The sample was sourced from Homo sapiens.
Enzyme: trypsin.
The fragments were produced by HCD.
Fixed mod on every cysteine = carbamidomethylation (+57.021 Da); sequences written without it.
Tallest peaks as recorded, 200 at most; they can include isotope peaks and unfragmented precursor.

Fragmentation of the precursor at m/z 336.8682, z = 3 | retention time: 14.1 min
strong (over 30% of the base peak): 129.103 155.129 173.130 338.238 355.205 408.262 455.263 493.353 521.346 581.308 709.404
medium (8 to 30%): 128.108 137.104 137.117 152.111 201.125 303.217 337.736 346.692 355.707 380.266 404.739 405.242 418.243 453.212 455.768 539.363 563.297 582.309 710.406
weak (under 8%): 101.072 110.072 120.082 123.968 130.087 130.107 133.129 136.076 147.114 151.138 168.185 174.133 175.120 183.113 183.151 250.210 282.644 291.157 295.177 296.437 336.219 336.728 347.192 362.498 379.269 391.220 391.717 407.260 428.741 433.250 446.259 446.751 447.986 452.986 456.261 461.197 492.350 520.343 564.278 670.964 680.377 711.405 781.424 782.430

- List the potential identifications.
  VTVKYDRK
ID confidence: very high, 99%

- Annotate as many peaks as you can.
  y1-H2O at 129.10, y1-NH3 at 130.09, y1-H2O+i at 130.11, Y immonium at 136.08, y1 at 147.11, y2²⁺ at 152.11, a2 at 173.13, a2+i at 174.13, b2-H2O at 183.11, b2 at 201.13, y4-NH3²⁺ at 282.64, y4²⁺ at 291.16, y2 at 303.22, y5-NH3²⁺ at 346.69, y5-NH3²⁺+i at 347.19, y5²⁺ at 355.21, y5²⁺+i at 355.71, y6²⁺ at 404.74, y6²⁺+i at 405.24, y3 at 418.24, y7-H2O²⁺ at 446.26, y7-NH3²⁺ at 446.75, y7²⁺ at 455.26, y7²⁺+i at 455.77, y4-H2O at 563.30, y4-NH3 at 564.28, y4 at 581.31, y4+i at 582.31, y5 at 709.40, y5+i at 710.41, y5+2i at 711.41

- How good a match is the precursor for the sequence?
  theoretical_mz=336.8661; error=+6.3 ppm.

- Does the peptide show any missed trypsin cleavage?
  2 found, after K4 and R7.

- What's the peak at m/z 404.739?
  m/z: 404.739 | Ion: y6²⁺ | Description: the last 6 residues (VKYDRK), charge 2+

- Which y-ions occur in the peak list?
  y1, y2, y3, y4, y5, y6 and y7.